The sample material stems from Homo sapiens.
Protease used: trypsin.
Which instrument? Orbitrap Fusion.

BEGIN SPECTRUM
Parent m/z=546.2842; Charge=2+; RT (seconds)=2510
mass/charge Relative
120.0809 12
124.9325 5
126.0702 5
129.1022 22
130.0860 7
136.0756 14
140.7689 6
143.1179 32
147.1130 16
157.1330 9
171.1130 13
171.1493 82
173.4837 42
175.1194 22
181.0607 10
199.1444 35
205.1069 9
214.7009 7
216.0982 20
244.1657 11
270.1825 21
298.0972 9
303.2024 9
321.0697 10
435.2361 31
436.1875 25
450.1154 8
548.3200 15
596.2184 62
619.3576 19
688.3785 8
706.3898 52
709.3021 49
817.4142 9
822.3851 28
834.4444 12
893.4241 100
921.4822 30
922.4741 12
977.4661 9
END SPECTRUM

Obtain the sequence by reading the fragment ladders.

Precursor m/z 546.2842, charge 2+, neutral mass 1090.554 Da.

y series, reading in from the C-terminus, initial value water plus a proton (19.018):
y1 147.1130: +128.0952 = K
y3 436.1875: +289.0745 = a gap that may be C(+57.02) + E (this step gives no order)
y4 596.2184: +160.0309 = C(+57.02)
y5 709.3021: +113.0837 = L/I
y6 822.3851: +113.0830 = L/I
y7 893.4241: +71.0390 = A
Remainder from the last y ion to MH+: 198.14 = a mass that would fit V + V

Beginning at a proton (1.007), read the b ions from the N-terminus:
b2 199.1444: +198.1371 = a mass that would fit V + V
b3 270.1825: +71.0381 = A

Reading, N- to C-terminus: <gap 198.1371>ALLC[Carbamidomethyl]<gap 289.0745>K (unresolved stretches are given as masses). L stands for leucine or isoleucine, which have the same mass.

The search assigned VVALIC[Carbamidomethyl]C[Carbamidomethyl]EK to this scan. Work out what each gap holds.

198.1371: VV, 198.137 by calculation
289.0745: C[Carbamidomethyl]E, 289.073 by calculation
Whole peptide: calculated 1090.551 Da, measured 1090.554.

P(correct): 99%
Ion assignments:
129.10	y1-H2O+
130.09	y1-NH3+
143.12	int(VA-CO)
147.11	y1+
171.11	int(VA)
171.15	a2+
199.14	b2+
270.18	b3+
321.07	int(C[Carbamidomethyl]C[Carbamidomethyl])
436.19	y3+
450.12	int(C[Carbamidomethyl]C[Carbamidomethyl]E)
596.22	y4+
709.30	y5+
822.39	y6+
893.42	y7+